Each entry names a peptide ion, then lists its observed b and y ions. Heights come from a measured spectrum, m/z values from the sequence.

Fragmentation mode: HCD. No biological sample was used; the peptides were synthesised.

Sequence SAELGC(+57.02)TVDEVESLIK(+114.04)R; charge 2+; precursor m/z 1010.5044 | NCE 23
175.119 40 y1
288.119 38 b3
401.203 22 b4
417.257 50 y2
458.225 15 b5
530.341 39 y3
618.255 20 b6
643.425 17 y4
719.303 20 b7
730.457 50 y5
781.896 19 y12++
810.406 61 y13++
818.371 29 b8
859.500 57 y6
866.949 99 y14++
931.470 62 y15++
933.398 30 b9
958.568 40 y7
1062.441 18 b10
1087.611 40 y8
1161.509 25 b11
1202.638 100 y9
1290.552 22 b12
1301.706 42 y10
1402.754 42 y11
1562.784 19 y12
1603.752 16 b15
1619.806 34 y13

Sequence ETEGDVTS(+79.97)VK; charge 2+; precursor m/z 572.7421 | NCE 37
147.113 100 y1
231.098 32 b2
246.181 52 y2
413.180 30 y3
613.296 20 y5
728.323 11 y6
785.344 42 y7
914.387 6 y8

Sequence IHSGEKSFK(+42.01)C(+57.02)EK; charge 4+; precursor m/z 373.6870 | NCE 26
147.113 37 y1
218.597 3 y3++
251.150 65 b2
276.155 17 y2
303.649 8 y4++
338.182 11 b3
395.204 4 b4
436.186 100 y3
443.725 27 b8++
460.219 36 y11+++
484.747 13 y7++
524.246 7 b5
528.777 14 b9++
549.268 3 y8++
577.779 4 y9++
606.292 13 y4
621.295 7 y10++
652.341 11 b6
739.373 3 b7
753.360 3 y5
840.392 11 y6

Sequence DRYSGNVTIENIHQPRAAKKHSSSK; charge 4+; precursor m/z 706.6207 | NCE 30
147.113 3 y1
321.177 3 y3
347.151 7 b6++
396.685 10 b7++
408.209 10 y4
447.209 38 b8++
487.939 7 y13+++
545.268 10 y5
563.648 7 y15+++
568.273 7 b10++
579.252 7 b5
598.847 17 y11++
606.662 17 y16+++
644.357 14 y17+++
662.876 21 y12++
673.363 7 y6
678.040 14 y18+++
681.836 3 b12++
693.295 79 b6
711.063 3 y19+++
731.405 72 y13++
787.947 21 y14++
792.363 48 b7
814.395 3 b14++
844.969 66 y15++
893.411 41 b8
909.490 100 y16++
966.032 55 y17++
1006.495 10 b9
1016.556 34 y18++
1135.538 3 b10
1249.581 3 b11